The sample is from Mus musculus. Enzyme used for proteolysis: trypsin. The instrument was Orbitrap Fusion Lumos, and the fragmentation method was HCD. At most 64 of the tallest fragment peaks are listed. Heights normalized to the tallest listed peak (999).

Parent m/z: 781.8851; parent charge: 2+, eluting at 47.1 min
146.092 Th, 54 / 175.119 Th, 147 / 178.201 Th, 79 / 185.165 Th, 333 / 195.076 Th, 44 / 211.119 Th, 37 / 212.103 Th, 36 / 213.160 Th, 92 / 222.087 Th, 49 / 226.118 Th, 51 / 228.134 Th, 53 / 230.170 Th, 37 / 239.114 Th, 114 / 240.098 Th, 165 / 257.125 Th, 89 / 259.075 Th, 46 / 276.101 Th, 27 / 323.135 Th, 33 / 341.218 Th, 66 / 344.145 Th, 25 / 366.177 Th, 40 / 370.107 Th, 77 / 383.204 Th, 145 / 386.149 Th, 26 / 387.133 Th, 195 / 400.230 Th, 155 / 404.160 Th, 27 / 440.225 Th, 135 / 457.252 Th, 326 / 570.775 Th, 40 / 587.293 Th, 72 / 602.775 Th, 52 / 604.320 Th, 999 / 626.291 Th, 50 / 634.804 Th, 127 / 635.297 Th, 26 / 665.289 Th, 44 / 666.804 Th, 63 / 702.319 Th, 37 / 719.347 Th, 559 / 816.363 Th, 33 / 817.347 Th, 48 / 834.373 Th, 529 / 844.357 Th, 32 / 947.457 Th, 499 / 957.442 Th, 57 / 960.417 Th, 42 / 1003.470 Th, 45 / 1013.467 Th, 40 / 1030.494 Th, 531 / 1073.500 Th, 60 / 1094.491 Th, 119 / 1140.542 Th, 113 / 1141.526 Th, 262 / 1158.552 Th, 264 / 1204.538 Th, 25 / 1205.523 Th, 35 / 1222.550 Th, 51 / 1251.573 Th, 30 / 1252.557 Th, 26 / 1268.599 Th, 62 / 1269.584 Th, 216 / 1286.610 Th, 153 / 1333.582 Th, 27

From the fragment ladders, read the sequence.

The neutral mass is 1561.756 Da for the 2+ precursor at m/z 781.8851.

Series: y; read from: C-terminus; start: water plus a proton (19.018):
y1 175.119: +156.101 = R
y3 400.230: +225.111 = perhaps P + Q (order unknown)
y4 457.252: +57.022 = G
y5 604.320: +147.068 = F
y6 719.347: +115.027 = D
y7 834.373: +115.026 = D
y8 947.457: +113.084 = L/I
y9 1094.491: +147.034 = M(+15.99)
y10 1222.550: +128.059 = Q
Spacing between the final y ion and MH+: 340.21 = a stretch that the mass alone does not identify

Reading from the N-terminal end, the b series starts at a proton (1.007):
b2 213.160: +212.153 = perhaps L/I + V (order unknown)
b3 341.218: +128.058 = Q

Reading, N- to C-terminus: (212.153 Da)QQM(ox)LDDFG(225.111 Da)R (unresolved stretches are given as masses). Mass does not tell L from I, so L stands for either.

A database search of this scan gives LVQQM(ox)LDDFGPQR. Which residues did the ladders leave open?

212.153 = LV (calculated 212.152)
225.111 = PQ (calculated 225.111)
The whole peptide comes to 1561.756 Da, against 1561.756 measured.

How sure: 0.99
Identified fragments: {"175.12": "y1", "400.23": "y3", "457.25": "y4", "604.32": "y5", "719.35": "y6", "834.37": "y7", "947.46": "y8", "1094.49": "y9", "1222.55": "y10", "213.16": "b2", "341.22": "b3", "383.20": "y3-NH3", "440.23": "y4-NH3", "587.29": "y5-NH3", "702.32": "y6-NH3", "816.36": "y7-H2O", "817.35": "y7-NH3", "1030.49": "y9-CH4SO", "1158.55": "y10-CH4SO", "1204.54": "y10-H2O", "1205.52": "y10-NH3", "602.78": "y10-H2O²⁺", "1286.61": "y11-CH4SO", "1333.58": "y11-NH3", "666.80": "y11-H2O²⁺", "185.17": "a2", "226.12": "int. PQ", "228.13": "int. VQ", "257.13": "int. QQ", "276.10": "int. QM(ox)", "344.15": "int. LDD", "404.16": "int. QQM(ox)"}